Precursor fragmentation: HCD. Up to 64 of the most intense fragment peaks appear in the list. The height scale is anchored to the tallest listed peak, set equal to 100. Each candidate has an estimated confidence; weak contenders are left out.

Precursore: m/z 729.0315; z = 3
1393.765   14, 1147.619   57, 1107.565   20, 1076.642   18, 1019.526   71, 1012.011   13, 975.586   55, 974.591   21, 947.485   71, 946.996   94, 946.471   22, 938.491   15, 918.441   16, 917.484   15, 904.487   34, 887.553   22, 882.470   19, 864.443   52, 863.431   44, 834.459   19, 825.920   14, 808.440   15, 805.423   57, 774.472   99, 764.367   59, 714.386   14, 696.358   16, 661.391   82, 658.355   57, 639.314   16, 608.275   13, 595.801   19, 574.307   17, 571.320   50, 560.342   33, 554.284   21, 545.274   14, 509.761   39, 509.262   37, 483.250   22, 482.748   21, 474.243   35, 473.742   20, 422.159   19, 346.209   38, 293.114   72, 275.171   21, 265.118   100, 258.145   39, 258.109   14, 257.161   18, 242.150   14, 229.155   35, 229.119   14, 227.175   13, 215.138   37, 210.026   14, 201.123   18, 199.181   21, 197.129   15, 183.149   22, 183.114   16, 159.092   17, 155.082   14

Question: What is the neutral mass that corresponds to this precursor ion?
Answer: Take the m/z, subtract 1.00728, multiply what remains by 3, and you get 2184.073 Da.

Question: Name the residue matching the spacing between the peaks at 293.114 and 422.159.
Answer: The residue mass of glutamate (E) is 129.043, which matches the gap of 129.045.

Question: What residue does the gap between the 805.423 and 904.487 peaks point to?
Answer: The interval measures 99.064 and matches valine (V), residue mass 99.068.

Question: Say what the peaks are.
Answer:
- 265.118: a2+
- 293.114: b2+
- 422.159: b3+
- 554.284: y5-NH3+
- 571.320: y5+
- 574.307: y10++
- 658.355: y6+
- 764.367: b12++
- 805.423: y7+
- 825.920: y14++
- 882.470: y15++
- 904.487: y8+
- 938.491: y16-NH3++
- 946.996: y16++
- 1019.526: y9+
- 1147.619: y10+
- 1393.765: y12+

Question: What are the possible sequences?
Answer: YEEIQEFVKDVFSPIGER (secure)

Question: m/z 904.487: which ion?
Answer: The peak at m/z 904.487 is y8+: the last 8 residues (VFSPIGER), charge 1+.

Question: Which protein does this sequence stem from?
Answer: Puromycin-sensitive aminopeptidase (NPEPPS, P55786), residues 672 to 689.

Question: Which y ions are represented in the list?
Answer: y5, y6, y7, y8, y9, y10, y12, y14, y15 and y16.

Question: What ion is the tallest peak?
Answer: The identity of the m/z 265.118 peak is a2+: the first 2 residues (YE), charge 1+, minus CO.